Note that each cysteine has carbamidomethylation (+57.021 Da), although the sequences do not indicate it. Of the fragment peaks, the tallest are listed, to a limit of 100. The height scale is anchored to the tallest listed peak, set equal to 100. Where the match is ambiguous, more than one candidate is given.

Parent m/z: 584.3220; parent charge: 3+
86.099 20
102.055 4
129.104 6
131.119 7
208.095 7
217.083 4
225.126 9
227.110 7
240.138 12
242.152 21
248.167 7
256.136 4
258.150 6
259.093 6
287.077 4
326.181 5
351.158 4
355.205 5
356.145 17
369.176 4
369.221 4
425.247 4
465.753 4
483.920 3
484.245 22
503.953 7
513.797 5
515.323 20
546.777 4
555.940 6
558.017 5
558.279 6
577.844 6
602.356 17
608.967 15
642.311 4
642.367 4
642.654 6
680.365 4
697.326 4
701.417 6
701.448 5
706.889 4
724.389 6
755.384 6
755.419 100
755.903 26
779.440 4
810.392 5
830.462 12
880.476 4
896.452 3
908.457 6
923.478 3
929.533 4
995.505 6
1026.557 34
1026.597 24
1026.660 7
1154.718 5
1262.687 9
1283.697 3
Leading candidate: IQPEEKPVEVSPAVTK
Confidence in the match: very strong
Lower-ranked matches: none in contention
Theoretical neutral mass: 1749.9513 Da | Error: -4.0 ppm | Matched intensity: 54% | Bonds covered: 11 of 15 | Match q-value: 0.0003 | Source protein: Spartin (SPART, Q8N0X7) | Position in protein: 460-475 | Species: Homo sapiens | Order not fixed by the main ion series: I1-Q2, P12-V14, T15-K16
Assigned peaks: L/I immonium = 86.099, E immonium = 102.055, y1-18 = 129.104, b2-17 = 225.126, b2 = 242.152, y2 = 248.167, EE internal = 259.093, PEE internal = 356.145, PEEK internal = 484.245, y10(2+) = 513.797, y5 = 515.323, y11(2+) = 577.844, y6 = 602.356, y12(2+) = 642.367, PEEKPV internal = 680.365, y7 = 701.417, y13(2+) = 706.889, y14(2+) = 755.419, y8 = 830.462, y9 = 929.533, y10 = 1026.597

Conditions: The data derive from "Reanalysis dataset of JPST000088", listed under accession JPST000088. Organism of origin: Homo sapiens. Enzyme used for proteolysis: trypsin. Instrument | TripleTOF 5600.